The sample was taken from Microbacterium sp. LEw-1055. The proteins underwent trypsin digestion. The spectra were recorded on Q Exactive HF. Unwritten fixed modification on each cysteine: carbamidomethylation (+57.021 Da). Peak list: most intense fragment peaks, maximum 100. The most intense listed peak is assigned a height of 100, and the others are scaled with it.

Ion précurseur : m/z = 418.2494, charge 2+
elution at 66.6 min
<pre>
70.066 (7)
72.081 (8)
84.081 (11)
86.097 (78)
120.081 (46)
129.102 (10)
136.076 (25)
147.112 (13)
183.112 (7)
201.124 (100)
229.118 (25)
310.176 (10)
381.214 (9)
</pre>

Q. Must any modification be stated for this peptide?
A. Nope.

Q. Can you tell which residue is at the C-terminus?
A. K, that is, lysine.

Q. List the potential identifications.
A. DLLLAYK
Reliability: very high, 99%

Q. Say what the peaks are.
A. 84.081 is immonium K-NH3, 86.097 is immonium L/I, 129.102 is y1-H2O, 136.076 is immonium Y, 147.112 is y1, 201.124 is a2, 229.118 is b2, 310.176 is y2, 381.214 is y3

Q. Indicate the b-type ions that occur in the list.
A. b2.

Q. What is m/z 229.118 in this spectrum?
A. The ion observed at m/z 229.118 is b2. It represents the first 2 residues (DL), charge 1+.